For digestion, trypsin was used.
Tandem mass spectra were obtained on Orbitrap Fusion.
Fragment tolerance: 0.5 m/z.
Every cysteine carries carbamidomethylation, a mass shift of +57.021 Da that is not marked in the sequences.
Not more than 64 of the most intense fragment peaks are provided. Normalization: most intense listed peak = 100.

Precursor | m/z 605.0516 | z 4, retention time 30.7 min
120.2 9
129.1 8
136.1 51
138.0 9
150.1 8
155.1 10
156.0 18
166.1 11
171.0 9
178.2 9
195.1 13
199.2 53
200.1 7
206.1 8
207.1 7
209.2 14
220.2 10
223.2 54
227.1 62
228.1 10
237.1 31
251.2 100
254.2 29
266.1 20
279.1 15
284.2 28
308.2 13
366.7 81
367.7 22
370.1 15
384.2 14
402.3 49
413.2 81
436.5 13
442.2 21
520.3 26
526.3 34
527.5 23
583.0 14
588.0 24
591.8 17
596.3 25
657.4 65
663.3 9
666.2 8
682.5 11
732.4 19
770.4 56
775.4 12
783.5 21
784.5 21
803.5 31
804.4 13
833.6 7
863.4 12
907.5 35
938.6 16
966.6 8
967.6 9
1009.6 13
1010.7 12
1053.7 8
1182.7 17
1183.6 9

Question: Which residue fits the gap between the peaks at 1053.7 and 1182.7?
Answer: Peak-to-peak difference 129.0; matches glutamate (E), residue mass 129.0.

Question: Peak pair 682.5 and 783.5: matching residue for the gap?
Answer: The spacing of 101.0 matches threonine (T), whose residue mass is 101.0.

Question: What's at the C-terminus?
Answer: K, lysine.

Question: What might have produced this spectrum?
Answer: RPHIGGNAYSEPEPETGIEVHK
Conf.: 0.98

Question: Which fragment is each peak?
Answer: immonium Y 136.1 | b2-NH3 237.1 | b2 254.2 | y2-H2O 266.1 | y2 284.2 | b7^2 366.7 | b8^2 402.3 | b11-H2O^2 583.0 | b11^2 591.8 | y6 682.5 | b7 732.4 | a8 775.4 | y7 783.5 | b8 803.5 | b8 M+1 804.4 | b9 966.6 | y9 1009.6 | b10 1053.7 | b11 1182.7 | b11 M+1 1183.6

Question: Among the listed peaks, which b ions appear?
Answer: b2, b7, b8, b9, b10 and b11.

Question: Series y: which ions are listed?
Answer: y2, y6, y7 and y9.

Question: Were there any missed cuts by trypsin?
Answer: No, none.

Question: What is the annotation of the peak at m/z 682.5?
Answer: It is y6 at m/z 682.5: the last 6 residues (GIEVHK), charge 1+.